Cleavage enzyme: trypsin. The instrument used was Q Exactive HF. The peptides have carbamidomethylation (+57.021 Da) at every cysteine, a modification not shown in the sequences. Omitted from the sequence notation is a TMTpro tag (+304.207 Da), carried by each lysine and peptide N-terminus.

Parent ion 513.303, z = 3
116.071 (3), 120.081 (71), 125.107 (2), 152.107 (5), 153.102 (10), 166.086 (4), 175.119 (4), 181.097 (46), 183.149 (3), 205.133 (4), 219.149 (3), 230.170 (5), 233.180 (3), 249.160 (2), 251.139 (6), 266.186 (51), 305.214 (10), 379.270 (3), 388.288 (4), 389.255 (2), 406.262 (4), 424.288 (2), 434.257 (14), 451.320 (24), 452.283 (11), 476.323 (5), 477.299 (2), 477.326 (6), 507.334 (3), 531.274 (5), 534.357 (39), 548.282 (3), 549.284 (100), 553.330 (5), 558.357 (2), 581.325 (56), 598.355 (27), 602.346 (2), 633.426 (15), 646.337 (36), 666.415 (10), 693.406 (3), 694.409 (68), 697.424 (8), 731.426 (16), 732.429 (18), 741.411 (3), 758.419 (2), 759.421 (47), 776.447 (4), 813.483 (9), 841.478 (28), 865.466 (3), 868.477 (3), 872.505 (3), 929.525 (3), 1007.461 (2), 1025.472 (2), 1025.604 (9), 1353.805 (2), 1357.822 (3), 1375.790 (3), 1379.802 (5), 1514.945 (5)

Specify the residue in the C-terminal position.
K, that is, lysine.

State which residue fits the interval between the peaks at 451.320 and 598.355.
Spacing 147.035 -> methionine (M) with oxidation, residue mass 147.035.

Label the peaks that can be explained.
120.081: imm(F), 305.214: whole tag, 424.288: a1, 451.320: y1, 452.283: b1, 534.357: y2-CH4SO, 553.330: a2, 581.325: b2, 598.355: y2, 633.426: y3-CH4SO, 666.415: a3, 694.409: b3, 697.424: y3, 813.483: a4, 841.478: b4

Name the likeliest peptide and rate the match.
FELFVM(+15.99)K (0.99)

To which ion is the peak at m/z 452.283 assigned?
The signal at m/z 452.283 is annotated b1: the first residue (F), charge 1+.